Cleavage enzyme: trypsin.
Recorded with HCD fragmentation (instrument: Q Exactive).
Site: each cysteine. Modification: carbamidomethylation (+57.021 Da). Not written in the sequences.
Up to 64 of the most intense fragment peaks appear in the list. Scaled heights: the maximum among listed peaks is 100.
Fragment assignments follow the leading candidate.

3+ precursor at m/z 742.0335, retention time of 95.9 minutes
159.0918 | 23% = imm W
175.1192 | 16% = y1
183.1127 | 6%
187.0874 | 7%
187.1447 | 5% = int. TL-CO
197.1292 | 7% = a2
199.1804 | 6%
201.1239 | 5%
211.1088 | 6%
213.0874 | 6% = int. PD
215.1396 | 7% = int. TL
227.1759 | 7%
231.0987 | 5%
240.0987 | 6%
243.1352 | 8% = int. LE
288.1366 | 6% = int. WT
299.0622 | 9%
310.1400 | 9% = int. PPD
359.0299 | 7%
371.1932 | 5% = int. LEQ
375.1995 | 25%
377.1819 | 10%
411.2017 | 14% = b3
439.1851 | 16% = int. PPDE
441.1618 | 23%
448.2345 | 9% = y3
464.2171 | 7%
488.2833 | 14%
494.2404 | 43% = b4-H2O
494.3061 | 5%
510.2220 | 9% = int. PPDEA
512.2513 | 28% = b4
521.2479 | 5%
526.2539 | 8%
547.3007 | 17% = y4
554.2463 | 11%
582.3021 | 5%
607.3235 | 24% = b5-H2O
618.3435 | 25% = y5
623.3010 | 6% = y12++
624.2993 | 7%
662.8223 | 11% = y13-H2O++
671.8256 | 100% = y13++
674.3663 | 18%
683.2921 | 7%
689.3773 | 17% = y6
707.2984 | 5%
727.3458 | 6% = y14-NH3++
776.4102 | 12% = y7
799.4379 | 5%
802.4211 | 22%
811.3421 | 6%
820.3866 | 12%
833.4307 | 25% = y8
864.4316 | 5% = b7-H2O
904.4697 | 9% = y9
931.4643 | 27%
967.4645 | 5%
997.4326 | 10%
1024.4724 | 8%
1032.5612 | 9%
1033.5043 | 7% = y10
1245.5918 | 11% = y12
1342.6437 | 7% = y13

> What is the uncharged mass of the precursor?
Applying (m/z − 1.00728) × 3 yields 2223.079 Da.

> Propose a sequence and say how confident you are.
  [-17.0265]-QIWTLEQPPDEAGSAAVCLR - almost certain, 99%